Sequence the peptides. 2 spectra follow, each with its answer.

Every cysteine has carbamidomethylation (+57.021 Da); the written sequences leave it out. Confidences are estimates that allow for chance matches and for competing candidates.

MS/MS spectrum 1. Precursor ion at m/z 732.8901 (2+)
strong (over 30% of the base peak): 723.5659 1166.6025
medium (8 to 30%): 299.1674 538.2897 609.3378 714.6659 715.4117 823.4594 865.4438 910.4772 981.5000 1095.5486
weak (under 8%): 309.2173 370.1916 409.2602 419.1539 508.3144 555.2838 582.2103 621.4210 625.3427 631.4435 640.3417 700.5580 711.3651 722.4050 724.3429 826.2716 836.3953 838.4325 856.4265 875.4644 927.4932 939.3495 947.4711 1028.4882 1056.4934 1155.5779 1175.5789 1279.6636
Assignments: y3 = 409.26, y4 = 538.29, y5 = 609.34, y6 = 722.41, y7 = 823.46, y8 = 910.48, y9 = 981.50, y10 = 1095.55, y11 = 1166.60, y12 = 1279.66, y12^2 = 640.34, b3 = 299.17, b4 = 370.19, b6 = 555.28, b9 = 856.43, b10 = 927.49, b11 = 1056.49, b12 = 1155.58, b9-H2O = 838.43, precursor-NH3^2 = 724.34
Call: NAIANASTLAEVER[+6.0201]
Estimated confidence: confident, 99%
Could also be: none
Error: -1.3 ppm | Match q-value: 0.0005

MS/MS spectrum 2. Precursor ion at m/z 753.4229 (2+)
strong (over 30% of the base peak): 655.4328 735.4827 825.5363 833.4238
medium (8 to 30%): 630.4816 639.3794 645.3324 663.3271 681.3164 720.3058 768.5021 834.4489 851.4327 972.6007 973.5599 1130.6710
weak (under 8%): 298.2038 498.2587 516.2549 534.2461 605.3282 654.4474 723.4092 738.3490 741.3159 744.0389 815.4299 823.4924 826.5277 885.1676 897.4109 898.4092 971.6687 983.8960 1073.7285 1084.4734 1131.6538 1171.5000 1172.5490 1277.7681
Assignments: y2 = 298.20, y5 = 655.43, y6 = 768.50, y7 = 825.54, y8 = 972.60, y10 = 1130.67, y11 = 1277.77, y11^2 = 639.38, b5 = 534.25, b6 = 681.32, b7 = 738.35, b8 = 851.43, b5-H2O = 516.25, b6-H2O = 663.33, b8-H2O = 833.42, y7 iso1 = 826.53
Call: EVFGTFGIPFLLR[+10.0083]
Estimated confidence: confident, 99%
Could also be: none
Error: -0.3 ppm | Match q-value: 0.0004

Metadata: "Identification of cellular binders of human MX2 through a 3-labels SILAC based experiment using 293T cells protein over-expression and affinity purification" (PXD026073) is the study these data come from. Organism of origin: Homo sapiens. The protein sample was treated with trypsin for digestion. These spectra were measured on LTQ Orbitrap Velos. The software merged each recognised isotope cluster into one peak at charge 1.